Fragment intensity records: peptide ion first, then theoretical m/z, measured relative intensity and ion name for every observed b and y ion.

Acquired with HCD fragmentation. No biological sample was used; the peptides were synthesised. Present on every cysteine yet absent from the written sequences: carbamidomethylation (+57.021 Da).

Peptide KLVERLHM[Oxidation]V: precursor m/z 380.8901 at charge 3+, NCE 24
118.09 7 (y1)
265.12 26 (y2)
336.19 29 (y5^2)
400.71 5 (y6^2)
402.18 3 (y3)
438.77 59 (b7^2)
450.24 46 (y7^2)
506.78 100 (y8^2)
512.29 18 (b8^2)
800.41 9 (y6)

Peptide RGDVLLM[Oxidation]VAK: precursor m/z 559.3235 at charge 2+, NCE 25
147.11 45 (y1)
218.15 64 (y2)
317.22 18 (y3)
329.16 27 (b3)
401.22 100 (b7^2)
450.75 36 (b8^2)
486.27 27 (b9^2)
654.39 36 (b6)
789.49 18 (y7)
801.43 82 (b7)
900.50 45 (b8)
971.53 73 (b9)

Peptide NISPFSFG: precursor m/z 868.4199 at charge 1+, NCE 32
223.11 20 (y2)
228.13 53 (b2)
310.14 20 (y3)
315.17 25 (b3)
412.22 7 (b4)
457.21 11 (y4)
554.26 100 (y5)
559.29 3 (b5)
641.29 23 (y6)
646.32 4 (b6)
793.39 3 (b7)

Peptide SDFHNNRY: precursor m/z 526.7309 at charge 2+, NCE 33
182.08 13 (y1)
203.07 14 (b2)
338.18 3 (y2)
352.17 77 (y5^2)
425.70 51 (y6^2)
436.19 10 (b7^2)
452.23 18 (y3)
483.21 16 (y7^2)
487.19 8 (b4)
566.27 100 (y4)
703.33 54 (y5)
850.40 19 (y6)

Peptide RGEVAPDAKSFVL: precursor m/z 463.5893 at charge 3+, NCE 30
132.10 51 (y1)
231.17 6 (y2)
257.14 2 (b5^2)
343.17 29 (b3)
438.74 32 (y8^2)
442.24 87 (b4)
462.75 1 (b9^2)
506.26 11 (b10^2)
513.28 100 (b5)
579.80 13 (b11^2)
593.37 4 (y5)
629.33 4 (b12^2)
664.40 7 (y6)
725.36 22 (b7)
779.43 13 (y7)
796.39 20 (b8)
876.48 17 (y8)
924.49 8 (b9)

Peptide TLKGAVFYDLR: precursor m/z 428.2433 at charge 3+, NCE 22
175.12 4 (y1)
215.14 4 (b2)
283.65 25 (y4^2)
285.68 3 (b6^2)
288.20 51 (y2)
357.18 29 (y5^2)
359.22 3 (b7^2)
403.23 57 (y3)
471.29 20 (b5)
534.80 10 (y9^2)
566.29 100 (y4)
570.36 76 (b6)
591.34 3 (y10^2)
713.36 35 (y5)
717.43 28 (b7)